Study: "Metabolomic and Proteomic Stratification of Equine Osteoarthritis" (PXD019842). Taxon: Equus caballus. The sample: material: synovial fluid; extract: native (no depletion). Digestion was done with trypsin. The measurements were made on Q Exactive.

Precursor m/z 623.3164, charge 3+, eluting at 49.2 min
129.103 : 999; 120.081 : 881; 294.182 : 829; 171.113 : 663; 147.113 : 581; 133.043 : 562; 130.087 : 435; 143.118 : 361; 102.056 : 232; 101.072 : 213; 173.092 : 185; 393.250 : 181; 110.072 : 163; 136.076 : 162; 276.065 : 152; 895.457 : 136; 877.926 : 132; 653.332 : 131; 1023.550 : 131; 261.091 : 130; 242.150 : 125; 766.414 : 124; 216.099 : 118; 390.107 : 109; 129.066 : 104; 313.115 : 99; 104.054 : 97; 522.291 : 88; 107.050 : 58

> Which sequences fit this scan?
LGAC[Carbamidomethyl]DNTLKELMEVFK, near certain, 99%

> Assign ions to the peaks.
147.11	y(1)
294.18	y(2)
393.25	y(3)
522.29	y(4)
653.33	y(5)
766.41	y(6)
895.46	y(7)
1023.55	y(8)
877.93	y(15)++
171.11	b(2)
242.15	b(3)
129.10	y(1)-H2O
130.09	y(1)-NH3
143.12	a(2)
101.07	int GA-CO
129.07	int GA
216.10	int NT
261.09	int ME
276.07	int C[Carbamidomethyl]D
390.11	int C[Carbamidomethyl]DN
102.06	immonium E
104.05	immonium M
120.08	immonium F
133.04	immonium C(cam)

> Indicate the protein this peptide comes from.
Antithrombin-III (SERPINC1, A0A9L0S3J2), residues 186 to 201.